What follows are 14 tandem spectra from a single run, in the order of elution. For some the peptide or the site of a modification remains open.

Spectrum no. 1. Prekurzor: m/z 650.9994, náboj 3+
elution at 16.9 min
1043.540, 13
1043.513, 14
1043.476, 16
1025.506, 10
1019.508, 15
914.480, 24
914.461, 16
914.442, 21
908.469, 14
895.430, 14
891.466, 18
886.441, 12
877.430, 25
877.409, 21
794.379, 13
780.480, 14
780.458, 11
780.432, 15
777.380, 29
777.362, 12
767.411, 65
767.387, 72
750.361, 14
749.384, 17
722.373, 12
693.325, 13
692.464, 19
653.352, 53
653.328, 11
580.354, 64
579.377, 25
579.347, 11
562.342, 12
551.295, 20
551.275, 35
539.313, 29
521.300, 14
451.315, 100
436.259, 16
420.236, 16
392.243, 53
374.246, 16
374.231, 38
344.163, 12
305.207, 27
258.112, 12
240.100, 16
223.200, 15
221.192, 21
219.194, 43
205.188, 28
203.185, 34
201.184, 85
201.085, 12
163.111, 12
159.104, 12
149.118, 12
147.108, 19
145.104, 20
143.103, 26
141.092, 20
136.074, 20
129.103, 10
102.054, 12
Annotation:
451.315 → y1
580.354 → y2
780.432 → y4
392.243 → b1
539.313 → b2
653.352 → b3
767.387 → b4
914.461 → b5
1043.513 → b6
562.342 → y2-H2O
891.466 → y5-NH3
1019.508 → y6-H2O
521.300 → b2-H2O
749.384 → b4-H2O
750.361 → b4-NH3
1025.506 → b6-H2O
102.054 → imm E
Candidates:
1. (+304.21)-SFNNFEQEAEK(+304.21) - 0.99
Calculated mass: 1949.9944 Da; Backbone bonds with an ion: 9 of 10; Protein's organism: Arachis hypogaea

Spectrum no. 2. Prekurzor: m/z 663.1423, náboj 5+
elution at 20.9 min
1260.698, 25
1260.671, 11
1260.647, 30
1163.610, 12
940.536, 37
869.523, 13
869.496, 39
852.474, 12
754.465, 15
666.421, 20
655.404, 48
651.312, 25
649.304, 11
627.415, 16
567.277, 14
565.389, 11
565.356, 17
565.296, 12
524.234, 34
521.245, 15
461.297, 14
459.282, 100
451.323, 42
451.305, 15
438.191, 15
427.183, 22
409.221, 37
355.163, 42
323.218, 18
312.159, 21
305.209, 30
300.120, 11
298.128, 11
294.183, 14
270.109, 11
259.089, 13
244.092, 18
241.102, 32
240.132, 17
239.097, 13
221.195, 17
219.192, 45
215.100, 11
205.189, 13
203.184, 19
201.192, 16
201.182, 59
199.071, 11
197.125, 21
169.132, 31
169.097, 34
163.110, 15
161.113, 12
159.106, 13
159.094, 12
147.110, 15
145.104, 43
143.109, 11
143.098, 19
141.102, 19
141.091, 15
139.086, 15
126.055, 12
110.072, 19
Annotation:
451.323 → y1
565.356 → y2
852.474 → y5
1163.610 → y8
1260.671 → y9
459.282 → b2
655.404 → b4
754.465 → b5
869.496 → b6
940.536 → b7
240.132 → APA internal
427.183 → PVDD internal
524.234 → PPVDD internal
305.209 → whole tag
Candidates:
1. (+304.21)-PGPVVDAPAADTTADQQLPPVDDATNK(+304.21) - 0.90
Calculated mass: 3310.7142 Da; Backbone bonds with an ion: 10 of 26

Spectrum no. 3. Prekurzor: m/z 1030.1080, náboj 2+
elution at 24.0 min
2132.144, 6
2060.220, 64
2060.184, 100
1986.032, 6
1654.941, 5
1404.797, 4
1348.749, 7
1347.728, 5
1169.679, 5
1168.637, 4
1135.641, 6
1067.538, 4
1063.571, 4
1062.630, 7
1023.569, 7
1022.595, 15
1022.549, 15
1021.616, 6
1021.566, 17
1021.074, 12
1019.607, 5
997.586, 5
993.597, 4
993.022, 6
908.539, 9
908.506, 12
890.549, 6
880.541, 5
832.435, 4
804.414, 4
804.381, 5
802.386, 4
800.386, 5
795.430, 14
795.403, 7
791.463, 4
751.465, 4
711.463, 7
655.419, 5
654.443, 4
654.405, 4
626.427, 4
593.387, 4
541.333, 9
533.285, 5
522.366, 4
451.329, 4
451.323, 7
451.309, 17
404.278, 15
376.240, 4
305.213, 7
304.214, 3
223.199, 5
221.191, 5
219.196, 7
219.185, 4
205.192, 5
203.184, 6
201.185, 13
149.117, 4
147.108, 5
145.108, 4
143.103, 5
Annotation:
451.323 → y1
711.463 → y3
1168.637 → y8
1404.797 → y10
1654.941 → y12
404.278 → b1
541.333 → b2
890.549 → b5
1347.728 → b10
908.539 → y5-NH3
795.430 → b12-H2O^2
626.427 → a3
1021.074 → precursor-NH3^2
305.213 → whole tag
1021.566 → precursor-NH3^2 M+1
Candidates:
1. (+304.21)-VHLHVGDAVDFLK(+304.21) selected as M+1 - 0.98
Calculated mass: 2057.1883 Da; Backbone bonds with an ion: 6 of 12

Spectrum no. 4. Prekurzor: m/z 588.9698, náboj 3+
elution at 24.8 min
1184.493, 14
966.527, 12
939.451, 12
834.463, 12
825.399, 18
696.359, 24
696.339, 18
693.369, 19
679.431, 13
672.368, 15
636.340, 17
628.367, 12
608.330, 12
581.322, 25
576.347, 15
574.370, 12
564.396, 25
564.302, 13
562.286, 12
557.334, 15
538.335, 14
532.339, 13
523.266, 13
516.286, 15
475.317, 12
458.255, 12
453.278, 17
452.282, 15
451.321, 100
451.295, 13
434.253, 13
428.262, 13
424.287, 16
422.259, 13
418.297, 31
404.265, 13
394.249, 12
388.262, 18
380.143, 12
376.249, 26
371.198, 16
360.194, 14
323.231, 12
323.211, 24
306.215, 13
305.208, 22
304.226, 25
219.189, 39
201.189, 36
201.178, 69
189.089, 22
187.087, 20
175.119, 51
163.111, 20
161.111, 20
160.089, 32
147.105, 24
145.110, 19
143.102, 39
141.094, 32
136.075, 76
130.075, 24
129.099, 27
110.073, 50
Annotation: -
Candidates: no confident match

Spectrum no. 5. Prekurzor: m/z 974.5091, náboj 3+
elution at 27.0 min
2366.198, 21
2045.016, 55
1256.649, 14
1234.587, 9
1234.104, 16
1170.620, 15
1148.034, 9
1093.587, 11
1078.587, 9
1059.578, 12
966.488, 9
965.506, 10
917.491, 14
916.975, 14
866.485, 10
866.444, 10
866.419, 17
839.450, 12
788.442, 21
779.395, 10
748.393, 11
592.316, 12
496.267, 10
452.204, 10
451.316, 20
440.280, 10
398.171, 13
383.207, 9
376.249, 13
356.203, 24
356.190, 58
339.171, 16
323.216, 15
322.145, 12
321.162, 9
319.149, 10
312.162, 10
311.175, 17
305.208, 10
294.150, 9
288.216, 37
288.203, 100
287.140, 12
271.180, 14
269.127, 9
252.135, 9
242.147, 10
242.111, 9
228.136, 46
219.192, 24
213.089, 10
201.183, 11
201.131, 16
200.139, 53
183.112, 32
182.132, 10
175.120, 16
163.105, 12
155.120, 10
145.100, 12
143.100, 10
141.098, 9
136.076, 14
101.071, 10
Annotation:
451.316 → y1
376.249 → b1
592.316 → b3
788.442 → b5
Candidates:
1. (+304.21)-AESPVTTSVGNFVAEDTAN(+0.98)GSEK(+304.21) selected as M+2 - 0.35
2. (+304.21)-AESPVTTSVGNFVAEDTANGSEK(+304.21) selected as M+3 - 0.05
The 1 Da shift has two readings: isotope or deamidation.

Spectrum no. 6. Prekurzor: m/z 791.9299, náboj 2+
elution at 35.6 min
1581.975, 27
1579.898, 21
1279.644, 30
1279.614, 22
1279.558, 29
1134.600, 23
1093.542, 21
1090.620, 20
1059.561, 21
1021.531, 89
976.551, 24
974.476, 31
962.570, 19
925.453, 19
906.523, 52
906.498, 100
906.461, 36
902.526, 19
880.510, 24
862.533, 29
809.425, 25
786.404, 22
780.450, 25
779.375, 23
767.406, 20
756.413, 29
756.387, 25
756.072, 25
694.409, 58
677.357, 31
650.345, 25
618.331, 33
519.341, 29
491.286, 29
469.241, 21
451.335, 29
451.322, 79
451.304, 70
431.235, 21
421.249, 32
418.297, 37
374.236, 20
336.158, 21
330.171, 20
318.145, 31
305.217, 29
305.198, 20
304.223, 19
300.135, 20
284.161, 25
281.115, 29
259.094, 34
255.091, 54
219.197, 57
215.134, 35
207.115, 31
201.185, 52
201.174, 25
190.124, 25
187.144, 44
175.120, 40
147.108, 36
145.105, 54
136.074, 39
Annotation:
451.322 → y1
694.409 → y3
906.498 → y5
1021.531 → y6
1134.600 → y7
677.357 → b6
284.161 → b3-H2O
431.235 → b4-H2O
756.387 → b7-H2O
187.144 → a2
318.145 → TSF-H2O internal
336.158 → TSF internal
Candidates:
1. ITSFLDPDGWK(+304.21) - 0.99
Calculated mass: 1581.8346 Da; Backbone bonds with an ion: 5 of 10

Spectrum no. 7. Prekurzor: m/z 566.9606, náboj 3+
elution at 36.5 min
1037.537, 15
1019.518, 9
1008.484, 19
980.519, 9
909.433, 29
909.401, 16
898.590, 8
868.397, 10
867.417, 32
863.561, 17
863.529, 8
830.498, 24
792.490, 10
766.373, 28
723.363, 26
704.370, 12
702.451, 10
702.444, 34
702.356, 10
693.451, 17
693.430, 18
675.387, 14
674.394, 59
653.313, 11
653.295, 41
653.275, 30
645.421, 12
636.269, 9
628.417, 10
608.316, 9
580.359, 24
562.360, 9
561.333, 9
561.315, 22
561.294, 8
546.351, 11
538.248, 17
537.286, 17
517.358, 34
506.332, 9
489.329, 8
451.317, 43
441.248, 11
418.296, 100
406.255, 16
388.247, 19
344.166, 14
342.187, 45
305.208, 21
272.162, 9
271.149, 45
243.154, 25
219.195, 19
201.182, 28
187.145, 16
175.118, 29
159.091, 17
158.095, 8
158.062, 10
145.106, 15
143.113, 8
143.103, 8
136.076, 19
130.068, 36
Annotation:
175.118 → y1
561.315 → y4
674.394 → y5
830.498 → y7
406.255 → b1
868.397 → b5
158.095 → y1-NH3
344.166 → y2-NH3
159.091 → imm W
Candidates:
1. (+304.21)-TM(+15.99)ADEGVISLWR selected as M+1 - 0.60

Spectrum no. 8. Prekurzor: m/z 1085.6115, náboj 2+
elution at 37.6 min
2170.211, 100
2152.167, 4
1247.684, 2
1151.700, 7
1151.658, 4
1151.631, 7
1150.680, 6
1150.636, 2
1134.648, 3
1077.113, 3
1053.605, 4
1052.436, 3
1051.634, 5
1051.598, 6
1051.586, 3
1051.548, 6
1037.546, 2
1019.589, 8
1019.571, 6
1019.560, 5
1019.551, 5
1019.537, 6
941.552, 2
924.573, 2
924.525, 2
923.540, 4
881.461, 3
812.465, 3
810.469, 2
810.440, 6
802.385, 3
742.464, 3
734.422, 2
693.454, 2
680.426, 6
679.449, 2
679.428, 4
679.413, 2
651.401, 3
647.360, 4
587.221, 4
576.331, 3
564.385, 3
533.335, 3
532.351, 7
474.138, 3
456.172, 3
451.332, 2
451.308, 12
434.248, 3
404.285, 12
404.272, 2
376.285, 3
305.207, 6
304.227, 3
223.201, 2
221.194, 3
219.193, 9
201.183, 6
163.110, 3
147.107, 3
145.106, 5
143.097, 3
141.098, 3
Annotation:
679.428 → y3
1019.571 → y6
404.285 → b1
532.351 → b2
679.413 → b3
810.440 → b4
923.540 → b5
1051.586 → b6
1150.680 → b7
376.285 → a1
651.401 → a3
680.426 → y3 M+1
Candidates:
1. (+304.21)-VQFMLQVPQDDIK(+304.21) selected as M+1 - 0.80

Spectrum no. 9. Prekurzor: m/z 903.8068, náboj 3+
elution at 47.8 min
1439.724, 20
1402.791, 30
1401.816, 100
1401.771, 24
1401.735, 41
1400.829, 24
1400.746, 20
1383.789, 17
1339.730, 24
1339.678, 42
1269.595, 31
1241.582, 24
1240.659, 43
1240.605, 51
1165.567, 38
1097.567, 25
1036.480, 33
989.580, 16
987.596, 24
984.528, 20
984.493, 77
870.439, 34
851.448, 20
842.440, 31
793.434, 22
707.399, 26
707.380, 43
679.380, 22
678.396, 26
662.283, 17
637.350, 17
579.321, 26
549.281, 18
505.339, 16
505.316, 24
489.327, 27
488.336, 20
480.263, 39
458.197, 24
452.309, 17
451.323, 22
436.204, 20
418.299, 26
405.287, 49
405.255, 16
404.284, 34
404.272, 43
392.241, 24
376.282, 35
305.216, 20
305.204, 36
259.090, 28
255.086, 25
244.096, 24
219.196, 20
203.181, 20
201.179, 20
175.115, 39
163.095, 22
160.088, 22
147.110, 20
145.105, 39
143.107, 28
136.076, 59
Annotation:
480.263 → y4
579.321 → y5
678.396 → y6
793.434 → y7
1240.605 → y11
1339.678 → y12
392.241 → b1
707.380 → b4
870.439 → b5
984.493 → b6
1097.567 → b7
1165.567 → y10-H2O
136.076 → imm Y
Candidates:
1. (+304.21)-SLSDYNLNGVVGFNEDVVSFAR selected as M+3 - 0.55
2. (+304.21)-SLSDYNLN(+0.98)GVVGFNEDVVSFAR selected as M+2 - 0.45
The 1 Da shift has two readings: isotope or deamidation.

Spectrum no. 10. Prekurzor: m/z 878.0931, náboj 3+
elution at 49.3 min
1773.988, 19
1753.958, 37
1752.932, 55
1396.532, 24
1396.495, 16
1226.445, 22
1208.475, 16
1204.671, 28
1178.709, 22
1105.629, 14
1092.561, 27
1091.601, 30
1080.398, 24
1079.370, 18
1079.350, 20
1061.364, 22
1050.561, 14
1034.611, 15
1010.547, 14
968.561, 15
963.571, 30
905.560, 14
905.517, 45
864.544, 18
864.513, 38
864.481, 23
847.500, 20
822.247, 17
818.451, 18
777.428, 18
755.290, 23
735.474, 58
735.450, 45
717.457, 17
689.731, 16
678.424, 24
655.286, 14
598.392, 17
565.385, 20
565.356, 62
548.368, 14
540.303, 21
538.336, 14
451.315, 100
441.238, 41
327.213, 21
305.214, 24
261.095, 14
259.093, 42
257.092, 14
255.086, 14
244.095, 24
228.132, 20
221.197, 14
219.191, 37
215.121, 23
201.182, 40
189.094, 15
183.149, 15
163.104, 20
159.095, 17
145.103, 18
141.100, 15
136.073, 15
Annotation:
451.315 → y1
565.356 → y2
735.474 → y4
864.513 → y5
963.571 → y6
1034.611 → y7
244.095 → b2
822.247 → b8
1079.370 → b10
1226.445 → b11
717.457 → y4-H2O
1061.364 → b10-H2O
1396.495 → b13-H2O
305.214 → whole tag
Candidates:
1. DQGGC(+57.02)GSC(+57.02)WAFSTIAAVEGINK(+304.21) - 0.90
Calculated mass: 2631.2364 Da; Backbone bonds with an ion: 10 of 21

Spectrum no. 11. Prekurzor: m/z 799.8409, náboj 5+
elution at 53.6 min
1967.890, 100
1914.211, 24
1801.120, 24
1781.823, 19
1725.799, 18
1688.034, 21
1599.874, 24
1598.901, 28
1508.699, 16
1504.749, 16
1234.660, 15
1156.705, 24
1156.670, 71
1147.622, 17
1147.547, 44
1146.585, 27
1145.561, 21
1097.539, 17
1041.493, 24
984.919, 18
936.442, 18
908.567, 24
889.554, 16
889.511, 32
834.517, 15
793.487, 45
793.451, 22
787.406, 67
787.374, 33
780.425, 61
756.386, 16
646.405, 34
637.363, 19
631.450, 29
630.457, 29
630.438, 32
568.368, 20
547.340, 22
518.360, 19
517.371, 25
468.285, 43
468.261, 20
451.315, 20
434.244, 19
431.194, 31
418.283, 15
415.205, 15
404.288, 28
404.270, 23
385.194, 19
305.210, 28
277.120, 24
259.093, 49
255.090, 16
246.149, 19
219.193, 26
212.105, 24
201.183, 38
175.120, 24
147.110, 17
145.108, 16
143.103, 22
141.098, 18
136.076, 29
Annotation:
175.120 → y1
889.511 → y7
1156.670 → y10
1688.034 → y12
1801.120 → y13
1914.211 → y14
1508.699 → b10
1781.823 → b13
1967.890 → b15
1097.539 → b17^2
1145.561 → b18-NH3^2
136.076 → imm Y
305.210 → whole tag
Candidates:
1. (+304.21)-EALTEMREDESEGADILLVK(+304.21)PGLPYLDIIR selected as M+1 - 0.70

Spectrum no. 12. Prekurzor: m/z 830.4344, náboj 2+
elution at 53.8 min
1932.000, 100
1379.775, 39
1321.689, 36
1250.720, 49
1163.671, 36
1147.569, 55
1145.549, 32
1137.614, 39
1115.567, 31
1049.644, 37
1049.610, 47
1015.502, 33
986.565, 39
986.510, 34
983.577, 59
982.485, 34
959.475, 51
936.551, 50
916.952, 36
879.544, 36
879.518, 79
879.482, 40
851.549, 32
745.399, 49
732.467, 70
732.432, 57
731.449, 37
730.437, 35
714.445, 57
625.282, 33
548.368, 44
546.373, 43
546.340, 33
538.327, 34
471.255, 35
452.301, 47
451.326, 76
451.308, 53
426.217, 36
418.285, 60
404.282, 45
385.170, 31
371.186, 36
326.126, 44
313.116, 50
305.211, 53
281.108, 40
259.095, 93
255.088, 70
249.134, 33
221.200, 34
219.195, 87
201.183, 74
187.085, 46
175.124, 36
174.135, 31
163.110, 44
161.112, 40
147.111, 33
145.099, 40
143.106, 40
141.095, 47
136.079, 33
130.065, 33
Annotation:
281.108 → y2
732.467 → b4
879.518 → b5
936.551 → b6
1049.644 → b7
1163.671 → b8
1250.720 → b9
1379.775 → b10
714.445 → b4-H2O
Candidates:
1. (+304.21)-LQSVFGLNSEFD - 0.99
Calculated mass: 1658.8459 Da; Backbone bonds with an ion: 7 of 11

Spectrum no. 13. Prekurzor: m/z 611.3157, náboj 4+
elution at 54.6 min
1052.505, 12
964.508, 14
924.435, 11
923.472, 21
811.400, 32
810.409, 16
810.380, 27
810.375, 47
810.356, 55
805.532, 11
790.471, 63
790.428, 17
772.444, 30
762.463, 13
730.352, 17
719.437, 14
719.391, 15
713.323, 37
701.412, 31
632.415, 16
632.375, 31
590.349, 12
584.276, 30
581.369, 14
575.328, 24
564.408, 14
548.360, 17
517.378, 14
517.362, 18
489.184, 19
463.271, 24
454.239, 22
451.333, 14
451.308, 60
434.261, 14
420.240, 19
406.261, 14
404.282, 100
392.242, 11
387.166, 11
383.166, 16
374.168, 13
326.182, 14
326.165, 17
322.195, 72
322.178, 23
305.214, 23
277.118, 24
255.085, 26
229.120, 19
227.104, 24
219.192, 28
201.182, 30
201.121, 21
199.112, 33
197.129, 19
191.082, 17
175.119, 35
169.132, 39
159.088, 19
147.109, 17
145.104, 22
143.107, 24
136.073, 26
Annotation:
175.119 → y1
584.276 → y4
713.323 → y5
810.380 → y6
923.472 → y7
1052.505 → y8
404.282 → b1
517.362 → b2
719.437 → b4
790.471 → b5
701.412 → b4-H2O
772.444 → b5-H2O
762.463 → a5
374.168 → PEF internal
305.214 → whole tag
Candidates:
1. (+304.21)-VLDSAPVEQFEIPEFDFR - 0.99
Calculated mass: 2441.2421 Da; Backbone bonds with an ion: 10 of 17

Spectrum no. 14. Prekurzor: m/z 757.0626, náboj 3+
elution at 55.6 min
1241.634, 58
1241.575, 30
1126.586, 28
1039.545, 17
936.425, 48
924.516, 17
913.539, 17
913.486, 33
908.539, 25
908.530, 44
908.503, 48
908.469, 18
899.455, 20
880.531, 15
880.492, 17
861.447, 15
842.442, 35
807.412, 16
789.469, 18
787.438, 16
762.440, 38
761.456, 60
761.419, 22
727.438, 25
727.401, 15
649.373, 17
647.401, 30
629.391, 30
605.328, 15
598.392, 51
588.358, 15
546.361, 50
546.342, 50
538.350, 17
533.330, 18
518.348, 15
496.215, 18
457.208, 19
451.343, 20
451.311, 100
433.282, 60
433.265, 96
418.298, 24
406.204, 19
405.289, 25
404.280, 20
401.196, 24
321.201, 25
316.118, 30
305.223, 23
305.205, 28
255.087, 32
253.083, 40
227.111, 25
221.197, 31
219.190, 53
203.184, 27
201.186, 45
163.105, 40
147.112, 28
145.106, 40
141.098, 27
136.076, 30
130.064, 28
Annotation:
451.311 → y1
598.392 → y2
727.438 → y3
842.442 → y4
913.486 → y5
433.265 → b1
546.361 → b2
647.401 → b3
761.456 → b4
908.503 → b5
1039.545 → b6
1126.586 → b7
1241.634 → b8
629.391 → b3-H2O
Candidates:
1. (+304.21)-QITNFMSDIADEFK(+304.21) selected as M+2 - 0.99
Calculated mass: 2266.1765 Da; Backbone bonds with an ion: 13 of 13

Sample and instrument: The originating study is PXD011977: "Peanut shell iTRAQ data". Sample species: Arachis hypogaea. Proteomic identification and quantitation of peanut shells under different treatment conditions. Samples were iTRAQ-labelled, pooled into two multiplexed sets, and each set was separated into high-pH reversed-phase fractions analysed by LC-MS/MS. Sample conditions: run type: fraction series; material: shell; extract: high-pH reversed-phase peptide fraction; itraq channels: mixed treatment conditions. Digestion was done with trypsin. Measurements were performed with TripleTOF 5600 as the instrument.